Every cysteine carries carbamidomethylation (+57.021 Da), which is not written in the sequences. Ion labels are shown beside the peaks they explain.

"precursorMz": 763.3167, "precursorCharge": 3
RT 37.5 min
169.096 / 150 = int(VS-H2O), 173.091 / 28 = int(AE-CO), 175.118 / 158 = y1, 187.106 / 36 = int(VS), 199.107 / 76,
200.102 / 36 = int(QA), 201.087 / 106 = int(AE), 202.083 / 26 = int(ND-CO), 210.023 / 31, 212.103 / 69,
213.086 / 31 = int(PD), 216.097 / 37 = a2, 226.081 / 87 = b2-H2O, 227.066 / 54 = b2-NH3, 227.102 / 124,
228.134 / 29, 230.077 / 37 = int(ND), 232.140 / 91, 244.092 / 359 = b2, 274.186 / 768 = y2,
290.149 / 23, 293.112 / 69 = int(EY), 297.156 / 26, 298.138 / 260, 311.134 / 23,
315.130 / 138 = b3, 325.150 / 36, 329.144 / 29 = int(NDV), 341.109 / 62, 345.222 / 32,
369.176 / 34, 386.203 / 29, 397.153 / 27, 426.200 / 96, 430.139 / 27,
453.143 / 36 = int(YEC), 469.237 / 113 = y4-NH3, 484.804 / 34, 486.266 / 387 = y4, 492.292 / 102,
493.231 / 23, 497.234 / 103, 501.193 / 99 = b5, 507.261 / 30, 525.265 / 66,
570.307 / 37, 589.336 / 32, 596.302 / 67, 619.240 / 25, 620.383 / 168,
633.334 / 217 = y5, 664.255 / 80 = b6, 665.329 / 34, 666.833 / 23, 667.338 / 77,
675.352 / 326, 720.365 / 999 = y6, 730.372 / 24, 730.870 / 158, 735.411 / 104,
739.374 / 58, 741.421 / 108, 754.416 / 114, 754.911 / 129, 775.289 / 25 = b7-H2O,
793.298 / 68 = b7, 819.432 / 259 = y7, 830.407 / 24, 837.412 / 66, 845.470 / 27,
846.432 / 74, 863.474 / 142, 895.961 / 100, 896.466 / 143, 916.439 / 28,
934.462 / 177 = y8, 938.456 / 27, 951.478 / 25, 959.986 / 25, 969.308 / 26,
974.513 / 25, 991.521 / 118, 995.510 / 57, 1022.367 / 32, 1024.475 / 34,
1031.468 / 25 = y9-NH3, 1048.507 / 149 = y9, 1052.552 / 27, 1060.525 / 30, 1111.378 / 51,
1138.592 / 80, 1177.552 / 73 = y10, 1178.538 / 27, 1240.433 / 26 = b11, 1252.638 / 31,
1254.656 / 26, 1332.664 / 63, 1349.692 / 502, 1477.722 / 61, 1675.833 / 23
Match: DQAGEYECSAENDVSFPDVR
Estimated confidence: very strong, 99%
PTMs: only the fixed ones
Formula: C94H138N26O39S
Theoretical neutral mass: 2286.9335 Da
Error: -2.3 ppm
Intensity explained: 50%
Cleavages seen: 14 of 19
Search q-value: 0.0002
Source protein: Neuronal growth regulator 1 (NEGR1, Q7Z3B1)
Position in protein: 196-215
Organism: Homo sapiens
Neutral mass: 2286.928 Da
Order not fixed by the main ion series: D1-Q2, G4-E5, C8-A10, P17-D18

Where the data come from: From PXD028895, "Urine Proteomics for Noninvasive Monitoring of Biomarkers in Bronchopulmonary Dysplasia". The specimen is from Homo sapiens. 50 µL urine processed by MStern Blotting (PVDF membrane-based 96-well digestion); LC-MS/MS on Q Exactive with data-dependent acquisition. Conditions of this sample: material: urine; time: within 72 hours of birth; extract: MStern Blotting tryptic digest. The digest was prepared with trypsin. Note that the data were acquired on Q Exactive with HCD fragmentation.